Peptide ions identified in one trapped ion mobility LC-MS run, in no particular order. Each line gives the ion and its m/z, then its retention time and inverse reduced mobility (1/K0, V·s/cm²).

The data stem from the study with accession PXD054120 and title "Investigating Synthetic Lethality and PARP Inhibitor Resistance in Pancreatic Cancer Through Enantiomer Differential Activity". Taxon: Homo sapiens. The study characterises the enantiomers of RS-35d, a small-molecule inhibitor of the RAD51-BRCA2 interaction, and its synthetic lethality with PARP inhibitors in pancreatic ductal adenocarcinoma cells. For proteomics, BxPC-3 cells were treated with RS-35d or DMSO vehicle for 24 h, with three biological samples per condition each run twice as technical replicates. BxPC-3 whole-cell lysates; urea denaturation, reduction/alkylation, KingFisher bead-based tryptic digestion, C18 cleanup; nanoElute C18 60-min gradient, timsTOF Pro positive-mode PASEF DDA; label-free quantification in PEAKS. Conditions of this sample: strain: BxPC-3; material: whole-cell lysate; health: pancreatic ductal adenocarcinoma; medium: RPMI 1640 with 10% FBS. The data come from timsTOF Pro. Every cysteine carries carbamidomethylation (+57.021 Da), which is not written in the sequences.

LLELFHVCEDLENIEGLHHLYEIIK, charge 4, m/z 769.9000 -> 1/K0 1.031, RT 55.1 min
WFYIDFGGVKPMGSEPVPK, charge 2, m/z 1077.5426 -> 1/K0 1.237, RT 47.1 min
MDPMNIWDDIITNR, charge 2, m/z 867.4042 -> 1/K0 1.093, RT 56.9 min
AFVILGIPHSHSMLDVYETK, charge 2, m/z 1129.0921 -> 1/K0 1.302, RT 42.7 min
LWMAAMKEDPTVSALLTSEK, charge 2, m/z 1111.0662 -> 1/K0 1.312, RT 45.6 min
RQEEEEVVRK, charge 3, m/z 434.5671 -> 1/K0 0.738, RT 7.6 min
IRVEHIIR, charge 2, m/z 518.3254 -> 1/K0 0.886, RT 17.5 min
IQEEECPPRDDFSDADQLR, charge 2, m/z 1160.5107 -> 1/K0 1.198, RT 28.3 min
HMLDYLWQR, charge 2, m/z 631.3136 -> 1/K0 0.945, RT 36.9 min
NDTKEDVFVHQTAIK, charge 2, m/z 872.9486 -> 1/K0 1.090, RT 22.0 min
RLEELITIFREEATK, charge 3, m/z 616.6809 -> 1/K0 0.887, RT 42.9 min
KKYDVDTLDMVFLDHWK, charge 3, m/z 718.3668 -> 1/K0 0.969, RT 42.6 min
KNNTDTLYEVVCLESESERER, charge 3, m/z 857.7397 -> 1/K0 1.064, RT 35.5 min
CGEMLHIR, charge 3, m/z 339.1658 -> 1/K0 0.713, RT 20.5 min
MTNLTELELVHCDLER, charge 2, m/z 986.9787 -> 1/K0 1.248, RT 39.4 min
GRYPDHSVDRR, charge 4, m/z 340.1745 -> 1/K0 0.681, RT 7.5 min
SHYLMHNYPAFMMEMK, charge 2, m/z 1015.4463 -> 1/K0 1.202, RT 35.8 min
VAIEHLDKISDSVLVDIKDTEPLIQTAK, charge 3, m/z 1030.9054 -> 1/K0 1.133, RT 47.0 min
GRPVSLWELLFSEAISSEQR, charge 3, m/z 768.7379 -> 1/K0 0.898, RT 58.8 min
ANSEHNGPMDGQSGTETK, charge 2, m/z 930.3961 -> 1/K0 1.080, RT 12.0 min
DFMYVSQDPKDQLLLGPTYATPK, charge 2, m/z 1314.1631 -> 1/K0 1.323, RT 44.9 min
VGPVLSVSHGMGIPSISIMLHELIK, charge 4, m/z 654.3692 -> 1/K0 0.972, RT 56.7 min
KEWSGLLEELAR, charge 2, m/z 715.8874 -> 1/K0 0.993, RT 40.8 min
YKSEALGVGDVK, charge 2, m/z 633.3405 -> 1/K0 0.942, RT 20.5 min
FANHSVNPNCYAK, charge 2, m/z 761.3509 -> 1/K0 1.023, RT 17.9 min
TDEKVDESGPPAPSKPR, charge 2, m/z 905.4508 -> 1/K0 1.052, RT 15.0 min
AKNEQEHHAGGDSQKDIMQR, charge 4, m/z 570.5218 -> 1/K0 0.858, RT 7.6 min
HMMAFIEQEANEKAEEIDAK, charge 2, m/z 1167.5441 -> 1/K0 1.298, RT 35.4 min
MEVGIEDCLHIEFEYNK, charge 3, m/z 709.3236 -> 1/K0 0.870, RT 58.0 min
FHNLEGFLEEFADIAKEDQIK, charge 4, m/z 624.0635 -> 1/K0 0.874, RT 55.4 min
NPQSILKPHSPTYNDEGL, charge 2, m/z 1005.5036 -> 1/K0 1.175, RT 29.5 min
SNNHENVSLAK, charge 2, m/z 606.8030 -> 1/K0 0.918, RT 12.5 min
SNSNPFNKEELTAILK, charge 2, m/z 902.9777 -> 1/K0 1.207, RT 38.1 min
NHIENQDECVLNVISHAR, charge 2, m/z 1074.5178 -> 1/K0 1.219, RT 32.1 min
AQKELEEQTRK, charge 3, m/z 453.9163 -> 1/K0 0.771, RT 7.4 min
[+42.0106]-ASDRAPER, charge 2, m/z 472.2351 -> 1/K0 0.786, RT 7.6 min
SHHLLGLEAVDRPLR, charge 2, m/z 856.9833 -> 1/K0 1.133, RT 27.0 min
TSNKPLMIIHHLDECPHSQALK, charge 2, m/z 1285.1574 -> 1/K0 1.289, RT 25.8 min
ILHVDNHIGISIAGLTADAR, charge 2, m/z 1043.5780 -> 1/K0 1.240, RT 40.0 min
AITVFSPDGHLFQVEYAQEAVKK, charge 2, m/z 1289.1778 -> 1/K0 1.333, RT 41.2 min
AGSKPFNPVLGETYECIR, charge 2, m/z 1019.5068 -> 1/K0 1.162, RT 34.2 min
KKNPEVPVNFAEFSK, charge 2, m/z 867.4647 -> 1/K0 1.089, RT 29.3 min
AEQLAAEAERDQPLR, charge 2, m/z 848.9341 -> 1/K0 1.124, RT 24.2 min
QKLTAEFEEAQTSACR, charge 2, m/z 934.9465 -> 1/K0 1.122, RT 25.1 min